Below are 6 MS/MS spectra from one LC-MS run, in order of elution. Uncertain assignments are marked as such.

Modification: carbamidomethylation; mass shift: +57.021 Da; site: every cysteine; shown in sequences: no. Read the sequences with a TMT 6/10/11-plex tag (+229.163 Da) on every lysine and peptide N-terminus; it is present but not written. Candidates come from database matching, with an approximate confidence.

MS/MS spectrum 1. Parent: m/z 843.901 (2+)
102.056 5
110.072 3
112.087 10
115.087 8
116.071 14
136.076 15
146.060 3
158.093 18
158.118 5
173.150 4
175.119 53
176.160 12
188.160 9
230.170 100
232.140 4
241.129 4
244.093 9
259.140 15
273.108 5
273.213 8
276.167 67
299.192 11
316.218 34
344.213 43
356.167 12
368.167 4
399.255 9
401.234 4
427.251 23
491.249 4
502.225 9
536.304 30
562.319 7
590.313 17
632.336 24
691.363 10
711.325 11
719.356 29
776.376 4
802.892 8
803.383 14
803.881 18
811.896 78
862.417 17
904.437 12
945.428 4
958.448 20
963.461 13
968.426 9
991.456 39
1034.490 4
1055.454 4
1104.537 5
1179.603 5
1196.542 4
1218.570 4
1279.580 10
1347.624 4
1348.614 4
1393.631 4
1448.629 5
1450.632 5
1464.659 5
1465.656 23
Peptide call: NM(+15.99)YEEE(+14.02)INETR
Probability: 45%
Competing matches: NM(+15.99)YEE(+14.02)EINETR, probability 45%
Observed mass: 1685.787 Da
Peak identities for the first candidate:
102.06	immonium E
112.09	immonium R-NH3
136.08	immonium Y
158.09	y1-NH3
175.12	y1
230.17	tag ion
259.14	y2-NH3
276.17	y2
316.22	a1
344.21	b1
427.25	b2-CH4SO
491.25	b2
502.23	y4-NH3
590.31	b3-CH4SO
632.34	y5
719.36	b4-CH4SO
811.90	parent-CH4SO++
904.44	y7
991.46	b6-CH4SO
1055.45	b6
1104.54	b7-CH4SO
1196.54	y9
1279.58	y10-CH4SO
1347.62	b9-CH4SO

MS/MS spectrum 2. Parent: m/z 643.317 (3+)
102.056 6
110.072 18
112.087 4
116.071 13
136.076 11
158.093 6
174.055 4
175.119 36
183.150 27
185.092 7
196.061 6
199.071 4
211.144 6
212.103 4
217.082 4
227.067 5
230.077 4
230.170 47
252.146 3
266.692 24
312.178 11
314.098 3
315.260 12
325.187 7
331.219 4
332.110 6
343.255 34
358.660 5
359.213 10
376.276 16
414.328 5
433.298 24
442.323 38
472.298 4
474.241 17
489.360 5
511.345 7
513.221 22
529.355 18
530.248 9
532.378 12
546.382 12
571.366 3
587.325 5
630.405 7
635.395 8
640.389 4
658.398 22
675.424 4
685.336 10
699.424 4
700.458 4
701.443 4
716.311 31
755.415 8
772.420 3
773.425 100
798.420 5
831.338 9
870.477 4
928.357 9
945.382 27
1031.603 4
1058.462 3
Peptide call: LVSEDPINDGEW(+31.99)HR
Probability: 90%
Competing matches: none
Chemical formula: C80[13C]4H127N22[15N]O29 | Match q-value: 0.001 | Observed mass: 1926.929 Da
Peak identities:
102.06	immonium E
110.07	immonium H
112.09	immonium R-NH3
158.09	y1-NH3
175.12	y1
183.15	int(PI-CO)
199.07	int(SE-H2O)
211.14	int(PI)
217.08	int(SE)
230.08	int(ND)
230.17	tag ion
312.18	y2
314.10	int(SED-H2O)
315.26	a1
325.19	int(PIN)
332.11	int(SED)
343.26	b1
358.66	y5++
414.33	a2
442.32	b2
511.35	b3-H2O
513.22	y3-NH3
529.36	b3
530.25	y3
630.41	a4
640.39	b4-H2O
658.40	b4
716.31	y5
755.42	b5-H2O
773.43	b5
831.34	y6
870.48	b6
928.36	y7-NH3
945.38	y7
1058.46	y8

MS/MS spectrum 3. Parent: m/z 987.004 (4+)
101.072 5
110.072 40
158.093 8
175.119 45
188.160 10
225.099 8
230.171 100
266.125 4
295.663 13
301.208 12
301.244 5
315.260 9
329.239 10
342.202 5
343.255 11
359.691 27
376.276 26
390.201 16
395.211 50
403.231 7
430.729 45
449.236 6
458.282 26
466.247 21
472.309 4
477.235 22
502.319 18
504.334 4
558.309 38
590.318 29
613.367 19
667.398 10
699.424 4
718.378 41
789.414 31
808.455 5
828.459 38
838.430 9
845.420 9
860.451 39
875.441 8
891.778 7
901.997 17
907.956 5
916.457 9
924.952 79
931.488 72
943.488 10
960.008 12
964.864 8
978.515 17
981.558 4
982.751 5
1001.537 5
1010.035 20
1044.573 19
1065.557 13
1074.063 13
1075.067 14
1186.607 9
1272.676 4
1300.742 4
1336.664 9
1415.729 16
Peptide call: CSLQAAAILDANDSHQTDTSSQVKDNTPLVER via the M+2 peak
Probability: 85%
Competing matches: CSLQAAAILDAN(+0.98)DSHQTDTSSQVKDNTPLVER via the M+1 peak, probability 15%
Chemical formula: C158[13C]8H274N46[15N]2O60S | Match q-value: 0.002 | Observed mass: 3943.987 Da (M+2 peak)
Peak identities for the first candidate:
101.07	immonium Q
110.07	immonium H
158.09	y1-NH3
175.12	y1
225.10	int(SH)
230.17	tag ion
266.13	int(HQ)
342.20	int(ILD)
390.20	b1
403.23	y3
449.24	a2
477.24	b2
590.32	b3
613.37	y5
718.38	b4
789.41	b5
828.46	y7
860.45	b6
902.00	y14++
931.49	b7
943.49	y8
1010.04	y16++
1044.57	b8
1065.56	y17-NH3++
1074.06	y17++
1272.68	b10
1300.74	y9

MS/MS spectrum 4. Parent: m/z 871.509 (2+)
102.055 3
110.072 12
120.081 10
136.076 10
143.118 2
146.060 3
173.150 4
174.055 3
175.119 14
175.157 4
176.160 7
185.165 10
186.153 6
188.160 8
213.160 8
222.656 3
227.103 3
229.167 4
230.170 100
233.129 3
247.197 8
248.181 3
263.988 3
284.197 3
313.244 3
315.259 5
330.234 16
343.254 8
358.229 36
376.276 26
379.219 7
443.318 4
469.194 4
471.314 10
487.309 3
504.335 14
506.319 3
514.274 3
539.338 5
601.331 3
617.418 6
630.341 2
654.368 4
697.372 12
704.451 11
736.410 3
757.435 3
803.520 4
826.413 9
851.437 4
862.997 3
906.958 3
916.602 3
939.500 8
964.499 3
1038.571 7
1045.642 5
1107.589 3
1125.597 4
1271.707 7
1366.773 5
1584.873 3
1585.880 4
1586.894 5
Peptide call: QLED(-18.01)ELVSLQK
Probability: 75%
Competing matches: QLE(-18.01)DELVSLQK, probability 15%
Observed mass: 1741.003 Da
Peak identities for the first candidate:
102.06	immonium E
230.17	tag ion
330.23	a1
358.23	b1
376.28	y1
443.32	a2
469.19	int(LED(-18.01)E)
471.31	b2
487.31	y2-NH3
504.34	y2
617.42	y3
697.37	b4
704.45	y4
803.52	y5
826.41	b5
863.00	parent-NH3++
916.60	y6
939.50	b6
1038.57	b7
1045.64	y7
1107.59	b8-H2O
1125.60	b8
1271.71	y9
1366.77	y10-H2O

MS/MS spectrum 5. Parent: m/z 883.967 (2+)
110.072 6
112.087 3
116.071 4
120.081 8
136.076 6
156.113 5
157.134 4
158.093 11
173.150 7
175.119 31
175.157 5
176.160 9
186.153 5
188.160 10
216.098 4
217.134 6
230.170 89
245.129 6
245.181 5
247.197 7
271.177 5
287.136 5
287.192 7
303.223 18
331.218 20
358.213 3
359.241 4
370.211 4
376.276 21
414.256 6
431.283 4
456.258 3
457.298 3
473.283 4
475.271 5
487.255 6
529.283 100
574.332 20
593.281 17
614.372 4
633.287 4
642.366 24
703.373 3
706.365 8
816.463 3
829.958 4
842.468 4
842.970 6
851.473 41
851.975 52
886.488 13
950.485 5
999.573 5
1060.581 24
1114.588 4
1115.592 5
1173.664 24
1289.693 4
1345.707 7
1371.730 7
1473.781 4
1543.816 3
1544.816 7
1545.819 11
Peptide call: TM(+15.99)DLPFLETNALR via the M+1 peak
Probability: 90%
Competing matches: none
Chemical formula: C75[13C]4H129N18[15N]O24S | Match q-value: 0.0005 | Observed mass: 1765.919 Da (M+1 peak)
Peak identities:
112.09	immonium R-NH3
120.08	immonium F
158.09	y1-NH3
175.12	y1
230.17	tag ion
271.18	y2-NH3
287.14	int(TNA)
303.22	a1
331.22	b1
358.21	int(LPF)
359.24	y3
414.26	b2-CH4SO
456.26	y4-NH3
473.28	y4
487.26	int(PFLE)
529.28	b3-CH4SO
574.33	y5
593.28	b3
642.37	b4-CH4SO
703.37	y6
706.37	b4
816.46	y7
851.47	parent-CH4SO++
851.98	parent-CH4SO++ isotope
886.49	b6-CH4SO
950.49	b6
999.57	b7-CH4SO
1060.58	y9
1173.66	y10
1371.73	y12-CH4SO

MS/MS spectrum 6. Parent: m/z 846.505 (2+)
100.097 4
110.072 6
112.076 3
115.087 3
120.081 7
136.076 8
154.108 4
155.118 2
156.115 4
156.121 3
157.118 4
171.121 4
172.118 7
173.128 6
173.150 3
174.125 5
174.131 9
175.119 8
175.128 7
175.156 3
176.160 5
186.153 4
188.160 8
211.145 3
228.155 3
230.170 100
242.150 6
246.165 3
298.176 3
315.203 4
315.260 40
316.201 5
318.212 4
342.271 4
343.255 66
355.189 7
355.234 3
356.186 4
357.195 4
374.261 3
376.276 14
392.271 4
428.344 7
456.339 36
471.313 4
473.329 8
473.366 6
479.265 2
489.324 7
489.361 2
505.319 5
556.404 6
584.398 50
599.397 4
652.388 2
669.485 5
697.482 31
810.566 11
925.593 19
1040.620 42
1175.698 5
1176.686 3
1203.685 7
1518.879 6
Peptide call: IIQLLDDYP(+15.99)K
Probability: 90%
Competing matches: none
Chemical formula: C73[13C]8H132N14[15N]2O22 | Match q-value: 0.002 | Observed mass: 1690.995 Da
Peak identities:
136.08	immonium Y
230.17	tag ion
242.15	int(IQ)
315.26	a1
343.26	b1
355.23	int(IQL)
376.28	y1
428.34	a2
456.34	b2
471.31	y2-H2O
489.32	y2
556.40	a3
584.40	b3
652.39	y3
669.49	a4
697.48	b4
810.57	b5
925.59	b6
1040.62	b7
1203.69	b8

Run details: Organism of origin: Mus musculus. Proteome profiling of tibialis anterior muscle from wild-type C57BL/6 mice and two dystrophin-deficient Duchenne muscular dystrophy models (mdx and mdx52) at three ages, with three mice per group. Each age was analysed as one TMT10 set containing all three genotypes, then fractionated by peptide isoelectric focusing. Sample conditions: strain: C57BL/6 background; material: tibialis anterior muscle; health: mixed: healthy and Duchenne muscular dystrophy models; time: 16 weeks of age; multiplexed genotypes: wild type, mdx, mdx52 (3 mice each); fraction: IEF fraction 35. Digestion: trypsin. Note that the data were acquired on Q Exactive with HCD fragmentation.